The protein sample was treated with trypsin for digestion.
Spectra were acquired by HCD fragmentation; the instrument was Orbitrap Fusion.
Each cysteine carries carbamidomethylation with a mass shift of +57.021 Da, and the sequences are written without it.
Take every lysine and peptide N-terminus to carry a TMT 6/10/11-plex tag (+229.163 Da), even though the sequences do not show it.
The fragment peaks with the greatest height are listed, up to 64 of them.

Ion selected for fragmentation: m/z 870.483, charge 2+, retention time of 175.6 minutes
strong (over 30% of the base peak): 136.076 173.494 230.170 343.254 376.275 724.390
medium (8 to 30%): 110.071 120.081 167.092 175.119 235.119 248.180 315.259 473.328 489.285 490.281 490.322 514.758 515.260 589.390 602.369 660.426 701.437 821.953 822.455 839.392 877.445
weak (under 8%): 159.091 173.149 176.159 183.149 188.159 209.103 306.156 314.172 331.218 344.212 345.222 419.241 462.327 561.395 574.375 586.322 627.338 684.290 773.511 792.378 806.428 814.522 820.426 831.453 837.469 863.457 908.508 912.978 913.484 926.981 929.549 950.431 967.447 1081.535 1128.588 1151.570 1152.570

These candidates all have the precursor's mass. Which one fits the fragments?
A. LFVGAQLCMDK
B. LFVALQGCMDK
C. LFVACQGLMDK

Answer: B (LFVALQGCMDK). The counts of b and y ions that match are 5 for A, 9 for B and 6 for C.

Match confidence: 99%
Annotated peaks: y1 = 376.28, y5 = 839.39, y6 = 967.45, y8 = 1151.57, b1 = 343.25, b2 = 490.32, b3 = 589.39, b4 = 660.43, b5 = 773.51, y6-NH3 = 950.43, a1 = 315.26, a2 = 462.33, a3 = 561.40, immonium F = 120.08, whole tag = 230.17, y8 isotope = 1152.57